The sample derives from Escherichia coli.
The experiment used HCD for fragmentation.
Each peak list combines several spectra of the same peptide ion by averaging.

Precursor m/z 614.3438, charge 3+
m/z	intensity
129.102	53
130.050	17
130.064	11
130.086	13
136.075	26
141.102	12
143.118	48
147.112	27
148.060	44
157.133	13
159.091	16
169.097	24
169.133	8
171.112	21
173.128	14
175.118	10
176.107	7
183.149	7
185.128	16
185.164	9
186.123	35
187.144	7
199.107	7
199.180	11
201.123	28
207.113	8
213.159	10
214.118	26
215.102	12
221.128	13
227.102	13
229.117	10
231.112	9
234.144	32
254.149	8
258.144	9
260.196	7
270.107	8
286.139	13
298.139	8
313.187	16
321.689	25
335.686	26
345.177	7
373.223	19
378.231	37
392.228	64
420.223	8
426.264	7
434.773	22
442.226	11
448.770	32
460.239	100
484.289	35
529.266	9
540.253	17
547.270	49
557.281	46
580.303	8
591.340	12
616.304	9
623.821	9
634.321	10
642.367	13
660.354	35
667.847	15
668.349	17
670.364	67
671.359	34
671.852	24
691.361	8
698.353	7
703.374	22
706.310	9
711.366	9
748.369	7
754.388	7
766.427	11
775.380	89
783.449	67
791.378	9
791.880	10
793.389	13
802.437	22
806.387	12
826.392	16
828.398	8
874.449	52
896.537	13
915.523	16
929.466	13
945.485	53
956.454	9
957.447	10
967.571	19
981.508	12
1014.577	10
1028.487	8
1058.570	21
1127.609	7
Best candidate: [+57.0215]-AYKHILIAVDLSPESK
Certainty: moderate, 80%
Not ruled out: AYKH[+57.0215]ILIAVDLSPESK (very low, 10%); AYK[+57.0215]HILIAVDLSPESK (very low, 10%)
Source protein: Universal stress protein A (uspA, P0AED0) | Residues: 2-17 | Protein's organism: Escherichia coli
Ions assigned under the best match: y1-H2O = 129.102; y1-NH3 = 130.086; imm(Y) = 136.075; AV-CO internal = 143.118; y1 = 147.112; IA-CO internal = 157.133; AV internal = 171.112; LS-CO internal = 173.128; IA internal = 185.128; PE-CO internal = 199.107; LS internal = 201.123; VD internal = 215.102; PE internal = 227.102; DL internal = 229.117; y2 = 234.144; AVD internal = 286.139; b5 2+ = 335.686; y3-H2O = 345.177; b6 2+ = 392.228; b3 = 420.223; y4-H2O = 442.226; b7 2+ = 448.770; y4 = 460.239; b8 2+ = 484.289; b4-NH3 = 540.253; y5 = 547.270; b4 = 557.281; b10 2+ = 591.340; a5 = 642.367; y6 = 660.354; b5 = 670.364; b5 isotope = 671.359; b6-NH3 = 766.427; y7 = 775.380; b6 = 783.449; y8 = 874.449; b7 = 896.537; y9 = 945.485; b8 = 967.571; y10 = 1058.570